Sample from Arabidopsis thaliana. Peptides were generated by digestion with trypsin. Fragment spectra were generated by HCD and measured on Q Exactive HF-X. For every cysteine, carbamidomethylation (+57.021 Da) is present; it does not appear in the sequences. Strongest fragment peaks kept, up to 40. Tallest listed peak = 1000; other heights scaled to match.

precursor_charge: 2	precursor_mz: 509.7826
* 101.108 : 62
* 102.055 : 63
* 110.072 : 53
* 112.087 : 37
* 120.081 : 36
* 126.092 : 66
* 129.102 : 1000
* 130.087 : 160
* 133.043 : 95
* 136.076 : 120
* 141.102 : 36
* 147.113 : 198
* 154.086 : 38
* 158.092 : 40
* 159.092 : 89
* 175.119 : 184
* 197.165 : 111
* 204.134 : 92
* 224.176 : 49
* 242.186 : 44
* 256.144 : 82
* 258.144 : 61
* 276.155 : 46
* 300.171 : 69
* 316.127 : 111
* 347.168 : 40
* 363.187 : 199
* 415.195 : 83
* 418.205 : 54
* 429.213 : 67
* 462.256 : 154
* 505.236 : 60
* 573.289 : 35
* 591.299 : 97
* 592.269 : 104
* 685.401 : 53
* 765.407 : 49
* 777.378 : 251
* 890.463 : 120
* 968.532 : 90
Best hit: KLWEVSEK (0.99)
Modifications: none | Formula: C47H75N11O14 | Theoretical neutral mass: 1017.5495 Da | Mass error: +1.1 ppm | Explained intensity: 63% | Backbone bonds with an ion: 7 of 7 | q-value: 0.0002 | Order not shown by the fragments: none
Assignments:
- y1-H2O, 129.102
- y6, 777.378
- y3, 363.187
- y1, 147.113
- y1-NH3, 130.087
- y4, 462.256
- y7, 890.463
- y5, 591.299
- immonium W, 159.092
- internal WEV, 415.195
- internal LWE, 429.213
- immonium E, 102.055
- a1, 101.108
- y2-H2O, 258.144
- b2-H2O, 224.176
- y2, 276.155
- b2, 242.186
- y5-H2O, 573.289